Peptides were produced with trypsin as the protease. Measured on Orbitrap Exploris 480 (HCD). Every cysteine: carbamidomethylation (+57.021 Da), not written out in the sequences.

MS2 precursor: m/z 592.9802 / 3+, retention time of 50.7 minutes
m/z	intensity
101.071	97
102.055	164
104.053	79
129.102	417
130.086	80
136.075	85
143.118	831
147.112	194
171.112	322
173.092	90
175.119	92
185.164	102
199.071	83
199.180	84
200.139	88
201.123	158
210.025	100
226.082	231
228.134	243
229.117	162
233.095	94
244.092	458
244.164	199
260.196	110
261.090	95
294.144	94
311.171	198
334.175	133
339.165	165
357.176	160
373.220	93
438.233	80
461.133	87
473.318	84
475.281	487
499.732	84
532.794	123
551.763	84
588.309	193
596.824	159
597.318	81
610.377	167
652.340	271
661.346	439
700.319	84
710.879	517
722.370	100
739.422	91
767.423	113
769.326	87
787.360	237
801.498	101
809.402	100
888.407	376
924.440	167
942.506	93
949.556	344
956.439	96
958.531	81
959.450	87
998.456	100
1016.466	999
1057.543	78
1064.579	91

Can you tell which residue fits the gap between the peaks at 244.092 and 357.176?
Difference 113.084, in line with leucine or isoleucine (L/I) (residue mass 113.084).

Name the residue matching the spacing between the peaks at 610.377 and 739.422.
The gap amounts to 129.045; the matching residue is glutamate (E) at residue mass 129.043.

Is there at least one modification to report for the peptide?
The answer is no.

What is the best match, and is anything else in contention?
#1 ENIVEQDPLEHGIRK: secure

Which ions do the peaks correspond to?
710.879 y12++, 475.281 y8++, 244.092 b2+, 661.346 y11++, 129.102 y1-H2O+, 949.556 y8+, 652.340 y11-H2O++, 226.082 b2-H2O+, 147.112 y1+, 588.309 y10-NH3++, 610.377 y5+, 339.165 b3-H2O+, 102.055 a1+, 357.176 b3+, 596.824 y10++, 532.794 y9++, 767.423 y13++, 101.071 immonium Q, 739.422 y6+, 1064.579 y9+, 200.139 y3-NH3++, 473.318 y4+, 130.086 y1-NH3+, 438.233 b4-H2O+
Probably mixed in: AVGATSFDQYK/2 at m/z 593.79, with 171.112 b2+, 228.134 b3+, 787.360 y6+, 888.407 y7+, 959.450 y8+, 1016.466 y9+